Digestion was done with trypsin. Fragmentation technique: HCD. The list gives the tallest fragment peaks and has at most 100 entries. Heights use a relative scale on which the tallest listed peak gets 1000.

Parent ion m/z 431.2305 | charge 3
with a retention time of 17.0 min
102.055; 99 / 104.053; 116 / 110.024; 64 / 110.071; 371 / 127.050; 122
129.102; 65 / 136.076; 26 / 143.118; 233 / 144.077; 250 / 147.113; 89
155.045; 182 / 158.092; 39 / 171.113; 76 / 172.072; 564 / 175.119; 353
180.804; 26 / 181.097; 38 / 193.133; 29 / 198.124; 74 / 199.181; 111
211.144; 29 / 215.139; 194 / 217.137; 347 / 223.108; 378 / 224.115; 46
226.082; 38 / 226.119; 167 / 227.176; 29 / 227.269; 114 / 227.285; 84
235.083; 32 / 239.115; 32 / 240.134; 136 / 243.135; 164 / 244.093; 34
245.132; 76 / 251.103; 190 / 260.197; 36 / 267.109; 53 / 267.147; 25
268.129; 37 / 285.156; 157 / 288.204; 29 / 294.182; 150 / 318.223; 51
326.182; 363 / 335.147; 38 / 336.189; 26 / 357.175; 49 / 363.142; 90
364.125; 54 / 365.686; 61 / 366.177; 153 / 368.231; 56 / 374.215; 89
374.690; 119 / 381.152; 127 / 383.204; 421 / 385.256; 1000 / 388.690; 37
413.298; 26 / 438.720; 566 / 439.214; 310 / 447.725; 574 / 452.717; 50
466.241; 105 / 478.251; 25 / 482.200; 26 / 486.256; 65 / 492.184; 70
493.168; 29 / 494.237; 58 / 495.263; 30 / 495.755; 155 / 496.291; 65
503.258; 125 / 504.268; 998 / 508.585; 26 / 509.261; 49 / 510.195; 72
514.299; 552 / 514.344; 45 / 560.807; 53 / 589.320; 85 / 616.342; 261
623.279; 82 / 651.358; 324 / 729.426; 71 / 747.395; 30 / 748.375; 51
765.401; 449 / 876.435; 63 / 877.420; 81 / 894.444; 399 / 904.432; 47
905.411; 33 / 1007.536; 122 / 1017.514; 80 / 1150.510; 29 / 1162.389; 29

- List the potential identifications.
  NGIIENHEPLR
Certainty: 99%

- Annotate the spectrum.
  102.055 (E immonium), 110.071 (H immonium), 143.118 (int. GI-CO), 144.077 (a2), 155.045 (b2-NH3), 158.092 (y1-NH3), 171.113 (int. GI), 172.072 (b2), 175.119 (y1), 193.133 (y3++), 199.181 (int. II-CO), 211.144 (int. PL), 215.139 (int. IE-CO), 226.082 (int. EN-H2O), 227.176 (int. II), 239.115 (int. HE-CO), 243.135 (int. IE), 244.093 (int. EN), 267.109 (int. HE), 267.147 (b3-H2O), 268.129 (b3-NH3), 285.156 (b3), 288.204 (y2), 326.182 (y5++), 357.175 (int. IEN), 363.142 (int. ENH-H2O), 368.231 (y3-NH3), 374.690 (y6-NH3++), 381.152 (int. ENH), 383.204 (y6++), 385.256 (y3), 438.720 (y7-H2O++), 439.214 (y7-NH3++), 447.725 (y7++), 494.237 (int. IENH), 495.263 (y8-H2O++), 495.755 (y8-NH3++), 496.291 (y4-H2O), 504.268 (y8++), 510.195 (int. ENHE), 514.299 (y4), 560.807 (y9++), 589.320 (y10++), 651.358 (y5), 747.395 (y6-H2O), 748.375 (y6-NH3), 765.401 (y6), 876.435 (y7-H2O), 877.420 (y7-NH3), 894.444 (y7), 1007.536 (y8)

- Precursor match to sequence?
  Since the calculated m/z is 431.2300, the error works out to +1.3 ppm.